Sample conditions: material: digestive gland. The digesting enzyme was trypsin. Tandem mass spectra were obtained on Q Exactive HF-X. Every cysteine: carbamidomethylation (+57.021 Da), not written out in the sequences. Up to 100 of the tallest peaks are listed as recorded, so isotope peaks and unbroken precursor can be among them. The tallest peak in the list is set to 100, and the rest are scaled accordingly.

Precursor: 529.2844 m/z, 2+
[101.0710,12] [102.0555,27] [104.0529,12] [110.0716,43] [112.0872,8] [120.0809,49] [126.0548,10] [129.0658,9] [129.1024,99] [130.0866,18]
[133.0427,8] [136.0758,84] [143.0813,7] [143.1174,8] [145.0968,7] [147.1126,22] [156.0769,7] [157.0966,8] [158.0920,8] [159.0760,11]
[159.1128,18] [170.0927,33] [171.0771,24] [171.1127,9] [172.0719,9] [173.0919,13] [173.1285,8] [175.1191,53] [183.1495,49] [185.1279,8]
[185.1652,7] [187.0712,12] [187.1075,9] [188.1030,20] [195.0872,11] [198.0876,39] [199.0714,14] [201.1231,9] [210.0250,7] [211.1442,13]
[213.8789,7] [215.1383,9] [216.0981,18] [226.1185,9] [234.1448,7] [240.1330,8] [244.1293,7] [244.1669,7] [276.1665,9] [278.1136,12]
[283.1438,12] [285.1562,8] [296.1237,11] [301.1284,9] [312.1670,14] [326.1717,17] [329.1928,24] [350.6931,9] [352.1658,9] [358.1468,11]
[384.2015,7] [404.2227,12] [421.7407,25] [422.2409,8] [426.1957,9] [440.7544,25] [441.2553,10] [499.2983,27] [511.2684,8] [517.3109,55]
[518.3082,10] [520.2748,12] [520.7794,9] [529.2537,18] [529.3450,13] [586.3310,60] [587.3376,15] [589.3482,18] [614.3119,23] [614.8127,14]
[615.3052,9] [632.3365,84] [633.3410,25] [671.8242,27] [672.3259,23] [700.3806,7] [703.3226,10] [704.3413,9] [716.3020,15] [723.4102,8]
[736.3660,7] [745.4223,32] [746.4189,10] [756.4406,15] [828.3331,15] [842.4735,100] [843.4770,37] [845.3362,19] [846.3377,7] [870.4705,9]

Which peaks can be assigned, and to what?
y1 +R at 175.1191 | y2 +T at 276.1665 | y3 +Q at 404.2227 | y4 +L at 517.3109 | y5 +D at 632.3365 | y6 +I at 745.4223 | y7 +P at 842.4735 | y7++ at 421.7407 | b2 +QS at 216.0981 | y1-NH3 at 158.0920 | y4-H2O at 499.2983 | y5-NH3 at 615.3052 | b2-H2O at 198.0876 | b2-NH3 at 199.0714 | b3-NH3 at 296.1237 | a1 at 101.0710 | a2 at 188.1030 | a3 at 285.1562 | internal-PID at 326.1717 | immonium R-NH3 at 112.0872 | y7++ M+1 at 422.2409 | y5 M+1 at 633.3410 | y6 M+1 at 746.4189 | y7 M+1 at 843.4770

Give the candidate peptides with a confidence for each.
QSPIDLQTR
Confidence in the match: 0.99

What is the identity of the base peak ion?
At m/z 842.4735 the ion is y7, which denotes the last 7 residues (PIDLQTR), charge 1+.

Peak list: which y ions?
y1, y2, y3, y4, y5, y6 and y7.

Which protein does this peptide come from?
Carbonic anhydrase (DPMN_008982, A0A9D4MZG0, Dreissena polymorpha), residues 48 to 56; it is shared, with other genes numbering 8.